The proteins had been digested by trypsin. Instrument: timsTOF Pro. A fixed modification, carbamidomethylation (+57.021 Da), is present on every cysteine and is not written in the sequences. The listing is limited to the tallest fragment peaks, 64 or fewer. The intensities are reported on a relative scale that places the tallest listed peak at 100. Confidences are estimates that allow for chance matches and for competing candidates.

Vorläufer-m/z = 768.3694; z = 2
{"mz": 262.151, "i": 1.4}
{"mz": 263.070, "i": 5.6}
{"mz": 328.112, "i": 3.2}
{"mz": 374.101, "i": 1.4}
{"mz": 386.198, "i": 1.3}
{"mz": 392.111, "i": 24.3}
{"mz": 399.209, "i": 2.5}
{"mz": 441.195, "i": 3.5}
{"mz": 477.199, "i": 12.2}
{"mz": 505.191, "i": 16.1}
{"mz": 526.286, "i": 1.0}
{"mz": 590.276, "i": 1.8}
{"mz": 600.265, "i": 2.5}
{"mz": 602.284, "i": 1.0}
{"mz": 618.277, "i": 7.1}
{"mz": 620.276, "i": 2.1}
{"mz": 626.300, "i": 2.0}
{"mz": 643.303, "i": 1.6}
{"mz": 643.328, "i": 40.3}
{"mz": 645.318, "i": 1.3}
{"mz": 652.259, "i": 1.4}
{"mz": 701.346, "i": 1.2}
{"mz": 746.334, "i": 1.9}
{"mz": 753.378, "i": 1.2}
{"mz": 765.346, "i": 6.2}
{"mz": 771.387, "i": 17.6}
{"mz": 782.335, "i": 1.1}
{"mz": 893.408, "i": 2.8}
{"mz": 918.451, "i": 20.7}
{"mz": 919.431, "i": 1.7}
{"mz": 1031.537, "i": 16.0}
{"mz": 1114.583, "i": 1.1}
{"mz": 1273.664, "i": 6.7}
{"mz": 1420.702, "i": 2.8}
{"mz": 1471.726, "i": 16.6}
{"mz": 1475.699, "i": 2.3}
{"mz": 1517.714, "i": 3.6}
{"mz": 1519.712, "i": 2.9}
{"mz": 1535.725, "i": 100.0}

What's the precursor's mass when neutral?
1534.724 Da, from (m/z − 1.00728) × 2.

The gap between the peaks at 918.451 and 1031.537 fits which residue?
Spacing 113.086 -> leucine or isoleucine (L/I), residue mass 113.084.

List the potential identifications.
1) DM(ox)EILFQPFHSR	99%

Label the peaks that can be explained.
ion	m/z
y2	262.151
y3	399.209
y5	643.328
y6	771.387
y6^2+	386.198
y7	918.451
y8	1031.537
y10	1273.664
y11	1420.702
b2	263.070
b3	392.111
b4	505.191
b5	618.277
b6	765.346
b7	893.408
y5-NH3	626.300
y6-H2O	753.378
b3-CH4SO	328.112
b3-H2O	374.101
b4-CH4SO	441.195
b5-H2O	600.265
b6-CH4SO	701.346
a4	477.199
precursor	1535.725

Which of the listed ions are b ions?
b2, b3, b4, b5, b6 and b7.

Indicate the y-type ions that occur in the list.
y2, y3, y5, y6, y7, y8, y10 and y11.